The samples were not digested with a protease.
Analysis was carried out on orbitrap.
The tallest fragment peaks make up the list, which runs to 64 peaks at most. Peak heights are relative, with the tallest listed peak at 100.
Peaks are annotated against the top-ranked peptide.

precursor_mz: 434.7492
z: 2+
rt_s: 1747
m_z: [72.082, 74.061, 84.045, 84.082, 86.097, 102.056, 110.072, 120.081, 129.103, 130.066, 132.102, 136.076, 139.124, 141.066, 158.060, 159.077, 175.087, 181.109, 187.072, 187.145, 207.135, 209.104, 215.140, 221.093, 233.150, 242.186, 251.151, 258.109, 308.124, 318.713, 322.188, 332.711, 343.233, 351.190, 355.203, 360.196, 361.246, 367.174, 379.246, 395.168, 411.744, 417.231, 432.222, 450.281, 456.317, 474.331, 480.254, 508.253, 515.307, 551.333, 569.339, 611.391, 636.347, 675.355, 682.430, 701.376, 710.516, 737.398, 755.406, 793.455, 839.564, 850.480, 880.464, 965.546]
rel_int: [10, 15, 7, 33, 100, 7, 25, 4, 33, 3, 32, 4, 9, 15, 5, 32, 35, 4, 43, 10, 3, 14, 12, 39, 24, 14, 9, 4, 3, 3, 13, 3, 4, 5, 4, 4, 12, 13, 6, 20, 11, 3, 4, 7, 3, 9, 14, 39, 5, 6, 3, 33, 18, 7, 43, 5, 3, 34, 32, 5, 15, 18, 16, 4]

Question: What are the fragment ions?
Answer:
mz,ion
74.06,T immonium
84.05,E-H2O immonium
84.08,K-NH3 immonium
86.10,L/I immonium
102.06,E immonium
110.07,H immonium
132.10,y1
159.08,a2
181.11,int. AH-CO
187.07,b2
209.10,int. AH
215.14,y2-H2O
233.15,y2
242.19,int. LK
251.15,int. HL
258.11,b3
322.19,int. AHL
332.71,y6-H2O^2
343.23,y3-H2O
360.20,b7-H2O^2
361.25,y3
367.17,a4
379.25,int. HLK
395.17,b4
450.28,int. AHLK
456.32,y4-H2O
474.33,y4
508.25,b5
611.39,y5
636.35,b6
682.43,y6
737.40,b7
793.46,y7-H2O

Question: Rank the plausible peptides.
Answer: GEAHLKTI
Est. probability: 0.99
Other contenders: none

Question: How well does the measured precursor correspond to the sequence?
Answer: The computed m/z is 434.7480; the error is therefore +2.8 ppm.

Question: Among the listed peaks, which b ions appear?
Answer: b2, b3, b4, b5, b6 and b7.

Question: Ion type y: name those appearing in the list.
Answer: y1, y2, y3, y4, y5 and y6.

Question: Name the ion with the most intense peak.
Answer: The ion L/I immonium accounts for m/z 86.097: the immonium ion of leucine or isoleucine.